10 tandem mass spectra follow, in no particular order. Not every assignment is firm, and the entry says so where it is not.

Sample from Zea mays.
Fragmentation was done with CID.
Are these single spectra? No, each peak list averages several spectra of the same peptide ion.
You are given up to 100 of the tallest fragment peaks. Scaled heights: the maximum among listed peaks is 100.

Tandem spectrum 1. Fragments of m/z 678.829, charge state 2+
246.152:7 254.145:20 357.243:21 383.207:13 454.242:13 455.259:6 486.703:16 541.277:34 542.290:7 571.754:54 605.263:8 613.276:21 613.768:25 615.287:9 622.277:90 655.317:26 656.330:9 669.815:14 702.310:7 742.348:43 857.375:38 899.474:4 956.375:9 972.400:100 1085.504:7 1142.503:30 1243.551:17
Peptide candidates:
#1 ITGIDDSNSAHAR - 0.99
What each peak is: y2 (246.15), b3-H2O (254.15), y3 (383.21), y4 (454.24), y9(2+) (486.70), y5 (541.28), y11(2+) (571.75), y12-H2O(2+) (613.28), y12-NH3(2+) (613.77), b6 (615.29), y12(2+) (622.28), y6 (655.32), y6+i (656.33), precursor-H2O(2+) (669.82), y7 (742.35), y8 (857.38), y9 (972.40), y11 (1142.50), y12 (1243.55)

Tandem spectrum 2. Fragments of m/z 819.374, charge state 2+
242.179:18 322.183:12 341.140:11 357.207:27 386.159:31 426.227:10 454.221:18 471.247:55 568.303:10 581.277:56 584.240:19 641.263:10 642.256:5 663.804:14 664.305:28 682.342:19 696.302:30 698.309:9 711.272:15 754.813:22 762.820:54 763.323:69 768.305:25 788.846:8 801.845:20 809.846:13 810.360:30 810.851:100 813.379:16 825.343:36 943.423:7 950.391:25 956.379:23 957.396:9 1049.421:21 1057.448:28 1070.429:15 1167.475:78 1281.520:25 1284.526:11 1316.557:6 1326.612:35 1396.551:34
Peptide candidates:
#1 IKDNPNMEDC[Carbamidomethyl]VFR - 0.99
What each peak is: b2 (242.18), y2 (322.18), b3 (357.21), b4-NH3 (454.22), b4 (471.25), b5 (568.30), y4 (581.28), y9(2+) (584.24), y10(2+) (641.26), b6 (682.34), y5 (696.30), y12(2+) (762.82), y12(2+)+i (763.32), precursor-H2O(2+) (810.36), precursor-NH3(2+) (810.85), b7 (813.38), y6 (825.34), y7 (956.38), y7+i (957.40), b9 (1057.45), y8 (1070.43), y9 (1167.48), y10 (1281.52), b11 (1316.56), y11 (1396.55)

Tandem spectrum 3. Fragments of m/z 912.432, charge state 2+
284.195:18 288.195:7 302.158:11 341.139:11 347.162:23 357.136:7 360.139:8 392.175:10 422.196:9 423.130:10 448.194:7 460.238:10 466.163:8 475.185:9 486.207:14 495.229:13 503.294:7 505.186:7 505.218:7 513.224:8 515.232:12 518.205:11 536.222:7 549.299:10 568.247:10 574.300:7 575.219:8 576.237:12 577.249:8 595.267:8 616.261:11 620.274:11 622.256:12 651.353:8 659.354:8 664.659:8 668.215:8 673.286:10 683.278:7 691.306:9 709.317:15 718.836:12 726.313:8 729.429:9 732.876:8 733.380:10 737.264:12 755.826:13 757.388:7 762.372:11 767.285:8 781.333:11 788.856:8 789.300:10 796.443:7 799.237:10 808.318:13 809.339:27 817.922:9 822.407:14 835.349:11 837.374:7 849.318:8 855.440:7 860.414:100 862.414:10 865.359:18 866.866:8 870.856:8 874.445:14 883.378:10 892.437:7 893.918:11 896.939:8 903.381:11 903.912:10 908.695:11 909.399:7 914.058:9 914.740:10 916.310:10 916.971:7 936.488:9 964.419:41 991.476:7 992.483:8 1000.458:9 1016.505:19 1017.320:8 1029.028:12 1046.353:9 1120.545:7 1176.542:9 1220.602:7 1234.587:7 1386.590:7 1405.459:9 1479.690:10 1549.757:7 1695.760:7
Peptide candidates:
#1 KAC[Carbamidomethyl]DFWGVPC[Carbamidomethyl]TDVLR - 0.99
From protein: Pyruvate, phosphate dikinase regulatory protein, chloroplastic (PDRP1, Q195N6)
What each peak is: y2 (288.20), y7-NH3(2+) (422.20), internal-C[Carbamidomethyl]DF (423.13), b4 (475.19), b5 (622.26), y12(2+) (732.88), y12(2+)+i (733.38), b6 (808.32), y7 (860.41), b7 (865.36), precursor-H2O(2+) (903.38), precursor-NH3(2+) (903.91), b8 (964.42), y9 (1016.51), y14 (1695.76)

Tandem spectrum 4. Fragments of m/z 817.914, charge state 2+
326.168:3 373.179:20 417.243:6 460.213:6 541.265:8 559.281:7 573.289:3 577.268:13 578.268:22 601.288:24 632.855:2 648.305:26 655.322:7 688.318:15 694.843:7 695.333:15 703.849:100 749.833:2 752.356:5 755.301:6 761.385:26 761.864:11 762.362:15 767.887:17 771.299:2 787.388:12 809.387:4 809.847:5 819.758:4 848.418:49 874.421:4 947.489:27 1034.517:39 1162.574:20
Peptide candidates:
#1 LDPFQSVSIAC[Carbamidomethyl]LER - 0.99
What each peak is: b3 (326.17), internal-PFQ (373.18), y3 (417.24), internal-PFQS (460.21), internal-PFQSV (559.28), a5 (573.29), y4 (577.27), b5 (601.29), y5 (648.31), y11(2+) (655.32), b6 (688.32), y12-H2O(2+) (694.84), y12-NH3(2+) (695.33), y12(2+) (703.85), y13-H2O(2+) (752.36), y6 (761.39), b7 (787.39), precursor-NH3(2+) (809.39), y7 (848.42), b8 (874.42), y8 (947.49), y9 (1034.52), y10 (1162.57)

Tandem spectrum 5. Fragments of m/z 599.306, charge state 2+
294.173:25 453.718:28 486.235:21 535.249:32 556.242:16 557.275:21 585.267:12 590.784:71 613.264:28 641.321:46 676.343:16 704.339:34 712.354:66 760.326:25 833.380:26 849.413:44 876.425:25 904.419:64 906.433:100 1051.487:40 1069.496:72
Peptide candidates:
#1 KYGHAFEAFK - 0.99
What each peak is: y2 (294.17), y8(2+) (453.72), b4 (486.24), y9(2+) (535.25), b5 (557.28), precursor-NH3(2+) (590.78), y5 (641.32), a6 (676.34), b6 (704.34), y6 (712.35), b7 (833.38), y7 (849.41), a8 (876.43), b8 (904.42), y8 (906.43), b9 (1051.49), y9 (1069.50)

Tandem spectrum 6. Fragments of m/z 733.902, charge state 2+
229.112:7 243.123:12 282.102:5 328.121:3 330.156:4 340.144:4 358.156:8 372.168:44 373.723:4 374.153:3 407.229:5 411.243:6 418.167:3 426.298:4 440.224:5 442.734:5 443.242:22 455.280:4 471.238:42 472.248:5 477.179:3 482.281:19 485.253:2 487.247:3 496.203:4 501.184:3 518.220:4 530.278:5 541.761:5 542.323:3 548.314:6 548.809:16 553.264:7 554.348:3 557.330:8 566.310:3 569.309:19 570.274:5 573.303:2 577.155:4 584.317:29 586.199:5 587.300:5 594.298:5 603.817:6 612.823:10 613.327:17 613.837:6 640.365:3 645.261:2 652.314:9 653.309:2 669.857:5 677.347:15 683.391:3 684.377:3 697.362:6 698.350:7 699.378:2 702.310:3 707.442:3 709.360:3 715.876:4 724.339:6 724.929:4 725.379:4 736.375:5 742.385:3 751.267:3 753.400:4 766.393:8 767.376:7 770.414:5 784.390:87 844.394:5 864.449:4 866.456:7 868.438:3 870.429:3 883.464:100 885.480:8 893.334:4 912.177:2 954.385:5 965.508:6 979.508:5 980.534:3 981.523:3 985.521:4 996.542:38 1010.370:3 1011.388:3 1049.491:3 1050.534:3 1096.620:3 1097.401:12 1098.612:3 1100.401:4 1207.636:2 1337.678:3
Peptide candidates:
#1 IEEVIVSQSAVHR - 0.99
What each peak is: internal-EV (229.11), b2 (243.12), internal-EEV-H2O (340.14), internal-EEV (358.16), b3 (372.17), y3 (411.24), a4 (443.24), b4 (471.24), b4+i (472.25), y4 (482.28), y10(2+) (548.31), b5-H2O (566.31), y5 (569.31), b5 (584.32), y11-H2O(2+) (603.82), y11(2+) (612.82), y12(2+) (677.35), b6 (683.39), y6 (697.36), precursor-NH3(2+) (725.38), y7-H2O (766.39), y7-NH3 (767.38), b7 (770.41), y7 (784.39), y8-NH3 (866.46), y8 (883.46), y9-NH3 (979.51), b9 (985.52), y9 (996.54), y11-NH3 (1207.64)

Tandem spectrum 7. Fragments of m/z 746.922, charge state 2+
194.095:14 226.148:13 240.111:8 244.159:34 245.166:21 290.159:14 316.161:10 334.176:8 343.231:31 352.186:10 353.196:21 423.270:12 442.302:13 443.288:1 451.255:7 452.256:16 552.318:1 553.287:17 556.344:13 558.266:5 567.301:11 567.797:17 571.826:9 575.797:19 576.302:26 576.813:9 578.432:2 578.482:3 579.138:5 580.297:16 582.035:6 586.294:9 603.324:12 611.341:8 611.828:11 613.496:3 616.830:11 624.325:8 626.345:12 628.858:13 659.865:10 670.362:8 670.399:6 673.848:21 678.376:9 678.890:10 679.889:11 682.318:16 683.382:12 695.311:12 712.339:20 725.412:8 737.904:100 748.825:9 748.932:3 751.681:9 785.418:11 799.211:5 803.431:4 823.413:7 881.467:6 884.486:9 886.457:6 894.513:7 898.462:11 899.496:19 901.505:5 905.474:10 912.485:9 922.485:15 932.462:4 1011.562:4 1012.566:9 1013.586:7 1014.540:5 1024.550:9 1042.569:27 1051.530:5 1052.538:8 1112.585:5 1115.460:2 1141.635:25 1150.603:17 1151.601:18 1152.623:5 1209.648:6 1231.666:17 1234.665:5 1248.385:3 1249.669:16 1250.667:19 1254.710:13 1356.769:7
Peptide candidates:
#1 HTLVEDKVEVVPK - 0.99
What each peak is: y2-H2O (226.15), y2 (244.16), b3-H2O (334.18), y3 (343.23), b3 (352.19), y4 (442.30), b4 (451.26), b10-NH3(2+) (567.30), b10(2+) (575.80), b10(2+)+i (576.30), b10(2+)+2i (576.81), b5 (580.30), b11-NH3(2+) (616.83), y6 (670.40), b12(2+) (673.85), y12(2+) (678.38), b6 (695.31), precursor-H2O(2+) (737.90), b7 (823.41), b8-NH3 (905.47), b8 (922.49), y9-H2O (1024.55), y9 (1042.57), b9 (1051.53), y10 (1141.64), b10 (1150.60), b10+i (1151.60), b10+2i (1152.62), b11-H2O (1231.67), b11 (1249.67), b11+i (1250.67), y11 (1254.71)

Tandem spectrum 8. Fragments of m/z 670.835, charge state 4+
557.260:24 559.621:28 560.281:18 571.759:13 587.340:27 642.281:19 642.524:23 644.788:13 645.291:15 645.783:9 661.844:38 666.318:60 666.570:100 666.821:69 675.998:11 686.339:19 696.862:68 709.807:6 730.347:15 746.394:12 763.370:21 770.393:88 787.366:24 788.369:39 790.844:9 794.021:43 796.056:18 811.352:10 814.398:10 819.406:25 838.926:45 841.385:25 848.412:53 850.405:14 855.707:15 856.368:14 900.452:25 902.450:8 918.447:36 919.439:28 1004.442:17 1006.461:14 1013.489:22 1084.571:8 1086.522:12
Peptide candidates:
#1 HSAVNFGQYHFAGYFPNRPTTIR - 0.90
What each peak is: y14(3+) (559.62), y5 (587.34), b11(2+) (644.79), b11(2+)+i (645.29), b11(2+)+2i (645.78), precursor-H2O(4+) (666.32), precursor-NH3(4+) (666.57), precursor-NH3(4+)+i (666.82), y12(2+) (696.86), y13(2+) (770.39), y21(3+) (819.41), y14(2+) (838.93), b8 (841.39), y22(3+) (848.41), b9 (1004.44), y9-NH3 (1084.57), y18(2+) (1086.52)

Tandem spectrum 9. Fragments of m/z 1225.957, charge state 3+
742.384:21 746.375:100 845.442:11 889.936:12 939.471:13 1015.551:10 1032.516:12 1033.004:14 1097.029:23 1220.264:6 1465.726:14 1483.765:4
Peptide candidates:
#1 IPGLHQDTNISSVSITDVWEPIEEGLVPLEMTR - 0.60
#2 something else - 0.40
What each peak is: y13(2+) (742.38), y6 (746.38), y7 (845.44), b17(2+) (889.94), b18(2+) (939.47), y9 (1015.55), b19(2+) (1032.52), b19(2+)+i (1033.00), b20(2+) (1097.03), precursor-NH3(3+) (1220.26), b27(2+) (1465.73), y13 (1483.77)

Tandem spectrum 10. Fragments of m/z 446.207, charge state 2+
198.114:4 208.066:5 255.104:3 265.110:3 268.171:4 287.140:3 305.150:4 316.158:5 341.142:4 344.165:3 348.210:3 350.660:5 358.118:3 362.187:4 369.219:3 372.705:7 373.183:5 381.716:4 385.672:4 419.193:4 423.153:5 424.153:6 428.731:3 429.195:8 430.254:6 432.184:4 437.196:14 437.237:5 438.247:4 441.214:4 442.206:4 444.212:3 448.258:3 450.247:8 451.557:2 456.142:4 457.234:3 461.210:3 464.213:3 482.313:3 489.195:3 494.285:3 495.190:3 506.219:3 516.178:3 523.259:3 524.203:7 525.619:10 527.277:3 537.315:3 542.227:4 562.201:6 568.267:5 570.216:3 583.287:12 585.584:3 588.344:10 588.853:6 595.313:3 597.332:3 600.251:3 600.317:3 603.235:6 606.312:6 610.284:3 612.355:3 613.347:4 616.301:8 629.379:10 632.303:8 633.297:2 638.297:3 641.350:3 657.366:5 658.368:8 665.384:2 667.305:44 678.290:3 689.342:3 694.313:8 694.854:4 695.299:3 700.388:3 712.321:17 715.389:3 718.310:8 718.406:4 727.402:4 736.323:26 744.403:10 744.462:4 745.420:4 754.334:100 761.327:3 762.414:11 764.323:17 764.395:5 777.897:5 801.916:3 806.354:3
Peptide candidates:
#1 HSGSGSGFR - 0.99
What each peak is: precursor-H2O(2+) (437.20), b6-H2O (495.19), a7 (542.23), b7 (570.22), y6 (610.28), y7 (667.31), y8-H2O (736.32), y8 (754.33)